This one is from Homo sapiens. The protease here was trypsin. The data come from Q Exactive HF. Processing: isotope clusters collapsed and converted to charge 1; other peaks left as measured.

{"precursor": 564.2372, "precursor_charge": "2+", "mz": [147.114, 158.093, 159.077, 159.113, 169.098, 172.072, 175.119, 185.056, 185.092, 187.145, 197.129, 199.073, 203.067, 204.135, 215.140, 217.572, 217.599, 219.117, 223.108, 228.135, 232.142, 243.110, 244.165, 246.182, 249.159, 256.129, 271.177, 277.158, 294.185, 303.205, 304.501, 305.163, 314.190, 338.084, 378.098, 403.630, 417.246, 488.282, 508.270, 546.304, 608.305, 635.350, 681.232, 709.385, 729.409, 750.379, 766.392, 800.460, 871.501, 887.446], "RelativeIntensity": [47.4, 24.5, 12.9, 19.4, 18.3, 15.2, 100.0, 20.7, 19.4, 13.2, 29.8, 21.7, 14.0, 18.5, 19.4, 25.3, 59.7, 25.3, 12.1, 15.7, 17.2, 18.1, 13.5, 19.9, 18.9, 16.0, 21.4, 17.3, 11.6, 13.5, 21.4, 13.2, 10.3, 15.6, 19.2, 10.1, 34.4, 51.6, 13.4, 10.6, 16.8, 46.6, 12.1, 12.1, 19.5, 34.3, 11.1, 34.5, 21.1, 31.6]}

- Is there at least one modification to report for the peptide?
  Yes. Modification entry: oxidation on M3.

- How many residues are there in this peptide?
  Residue count: 10.

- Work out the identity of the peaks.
  488.28 y5 | 147.11 y1 | 635.35 y6 | 417.25 y4 | 750.38 y7 | 246.18 y2 | 378.10 b3 | 243.11 internal AGN | 203.07 a2

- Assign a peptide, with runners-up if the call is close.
  DDM(+15.99)DFAGNVK
How sure: high
Close rivals: none

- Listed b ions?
  b3.

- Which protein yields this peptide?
  CCAAT/enhancer-binding protein zeta (CEBPZ, Q03701), residues 862 to 871.

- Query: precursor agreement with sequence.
  Taking 564.2373 as the calculated m/z, the error equals -0.2 ppm.